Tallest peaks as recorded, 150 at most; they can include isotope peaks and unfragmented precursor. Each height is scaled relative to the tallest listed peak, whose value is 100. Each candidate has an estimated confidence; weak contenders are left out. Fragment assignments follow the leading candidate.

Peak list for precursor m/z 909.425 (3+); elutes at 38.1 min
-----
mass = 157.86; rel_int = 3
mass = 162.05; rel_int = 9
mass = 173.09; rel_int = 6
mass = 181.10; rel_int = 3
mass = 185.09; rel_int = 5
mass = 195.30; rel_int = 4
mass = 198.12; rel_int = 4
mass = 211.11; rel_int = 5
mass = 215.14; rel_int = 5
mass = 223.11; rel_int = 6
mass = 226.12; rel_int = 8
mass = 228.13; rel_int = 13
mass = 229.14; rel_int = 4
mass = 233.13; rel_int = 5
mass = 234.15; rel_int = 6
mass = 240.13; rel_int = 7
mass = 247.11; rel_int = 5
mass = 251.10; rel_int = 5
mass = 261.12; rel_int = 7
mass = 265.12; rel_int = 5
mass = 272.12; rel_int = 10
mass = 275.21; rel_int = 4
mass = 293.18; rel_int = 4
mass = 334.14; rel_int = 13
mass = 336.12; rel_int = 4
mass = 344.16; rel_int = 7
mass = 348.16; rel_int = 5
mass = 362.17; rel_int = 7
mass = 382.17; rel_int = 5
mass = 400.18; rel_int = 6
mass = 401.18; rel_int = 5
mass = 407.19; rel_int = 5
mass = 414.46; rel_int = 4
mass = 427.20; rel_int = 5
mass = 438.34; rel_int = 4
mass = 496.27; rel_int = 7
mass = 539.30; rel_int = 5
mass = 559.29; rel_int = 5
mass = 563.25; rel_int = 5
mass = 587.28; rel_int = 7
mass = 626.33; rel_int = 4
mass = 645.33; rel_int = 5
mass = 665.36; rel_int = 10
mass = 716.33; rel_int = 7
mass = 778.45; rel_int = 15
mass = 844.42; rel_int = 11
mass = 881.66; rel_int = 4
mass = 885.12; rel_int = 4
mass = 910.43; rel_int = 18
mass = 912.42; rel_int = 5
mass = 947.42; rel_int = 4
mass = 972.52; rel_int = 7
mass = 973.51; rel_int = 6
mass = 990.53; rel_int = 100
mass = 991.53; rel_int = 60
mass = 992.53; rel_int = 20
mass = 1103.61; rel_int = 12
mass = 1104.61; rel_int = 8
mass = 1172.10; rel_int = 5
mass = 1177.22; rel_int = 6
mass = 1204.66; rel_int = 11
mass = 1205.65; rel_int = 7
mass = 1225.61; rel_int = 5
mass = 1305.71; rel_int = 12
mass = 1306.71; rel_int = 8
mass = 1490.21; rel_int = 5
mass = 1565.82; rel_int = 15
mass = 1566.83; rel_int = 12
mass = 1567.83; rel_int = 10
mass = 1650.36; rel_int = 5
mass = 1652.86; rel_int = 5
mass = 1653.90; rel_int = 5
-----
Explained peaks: 185.09 (internal SP), 215.14 (internal TI), 223.11 (internal YS-CO), 228.13 (internal VQ), 229.14 (internal VQ isotope), 233.13 (internal PY-CO), 247.11 (internal TY-H2O), 251.10 (internal YS), 261.12 (internal PY), 265.12 (internal TY), 272.12 (b3+), 275.21 (y2+), 344.16 (internal PYT-H2O), 348.16 (internal SPY), 362.17 (internal PYT), 382.17 (b4-H2O+), 400.18 (b4+), 563.25 (b5+), 587.28 (internal PDINF), 665.36 (y5+), 716.33 (internal PDINFE), 778.45 (y6+), 972.52 (y8-H2O+), 990.53 (y8+), 991.53 (y8+ isotope), 992.53 (y8+ 2nd isotope), 1103.61 (y9+), 1104.61 (y9+ isotope), 1204.66 (y10+), 1205.65 (y10+ isotope), 1305.71 (y11+), 1306.71 (y11+ isotope), 1565.82 (y13+), 1566.83 (y13+ isotope), 1567.83 (y13+ 2nd isotope), 1652.86 (y14+)
Candidate peptides: {"GDVQYSTYC(cam)SPYTTIPDINFEKK": "secure"}
Explained intensity: 68% | Backbone bonds with an ion: 12 of 22 | Protein: Secretion system C-terminal sorting domain-containing protein (Fjoh_1188, A5FKP5) | Organism: Flavobacterium johnsoniae | Precursor neutral mass: 2725.253 Da

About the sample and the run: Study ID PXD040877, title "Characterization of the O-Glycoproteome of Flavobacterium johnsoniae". The biological source of the sample is Flavobacterium johnsoniae UW101. Experimental condition: strain: UW101; extract: SDS-PAGE gel bands, trypsin digest. Digestion protease: trypsin. The instrument was Orbitrap Fusion Lumos.